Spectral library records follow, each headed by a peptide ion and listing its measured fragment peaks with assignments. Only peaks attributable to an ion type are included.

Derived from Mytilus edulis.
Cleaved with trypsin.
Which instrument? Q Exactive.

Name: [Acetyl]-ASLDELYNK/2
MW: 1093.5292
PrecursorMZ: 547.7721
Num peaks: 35
84.045 7 E-H2O immonium
84.081 34 K-NH3 immonium
86.060 5 a1
86.097 100 L/I immonium
87.055 5 N immonium
88.039 2 D immonium
102.055 6 E immonium
114.055 7 b1
129.102 43 y1-H2O
130.086 8 y1-NH3
136.076 17 Y immonium
147.112 16 y1
173.128 59 int. SL-CO
183.076 7 b2-H2O
183.112 5 int. SL-H2O
201.086 12 b2
201.123 16 int. SL
217.081 6 int. DE-CO
229.117 5 int. LD
244.127 8 y2-NH3
245.076 25 int. DE
261.155 31 y2
278.113 4 int. YN
296.159 6 b3-H2O
316.149 10 int. SLD
358.159 20 int. LDE
411.187 3 b4-H2O
424.218 21 y3
445.190 4 int. SLDE
537.301 11 y4
648.335 4 y5-H2O
666.343 11 y5
781.370 33 y6
894.451 5 y7
981.476 5 y8
Confidence: high

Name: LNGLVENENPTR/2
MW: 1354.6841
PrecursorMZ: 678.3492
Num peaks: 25
102.055 22 E immonium
143.117 14 int. GL-CO
171.112 10 int. GL
172.071 11 int. NG
175.118 22 y1
200.139 10 a2
201.122 8 int. VE-CO
211.107 14 b2-NH3
228.133 30 b2
229.117 7 int. VE
267.144 12 b3-H2O
285.154 75 b3
356.192 13 y3-NH3
373.217 23 y3
384.223 9 int. NGLV
470.234 7 y4-NH3
487.259 20 y4
616.305 14 y5
730.343 43 y6
841.372 11 y7-H2O
859.386 97 y7
958.455 100 y8
1071.539 13 y9
1128.559 47 y10
1242.592 11 y11
Confidence: high

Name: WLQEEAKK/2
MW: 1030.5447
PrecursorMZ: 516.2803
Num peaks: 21
84.045 5 E-H2O immonium
84.081 80 K-NH3 immonium
86.097 42 L/I immonium
101.071 10 Q immonium
102.055 5 E immonium
129.102 100 y1-H2O
130.086 54 y1-NH3
147.113 66 y1
159.091 63 W immonium
272.176 48 a2
275.206 4 y2
300.169 10 b2
346.244 11 y3
358.188 4 y6-NH3++
458.185 4 int. QEEA
475.290 4 y4
604.331 12 y5
714.373 11 y6-H2O
715.364 25 y6-NH3
732.389 33 y6
845.476 30 y7
Confidence: high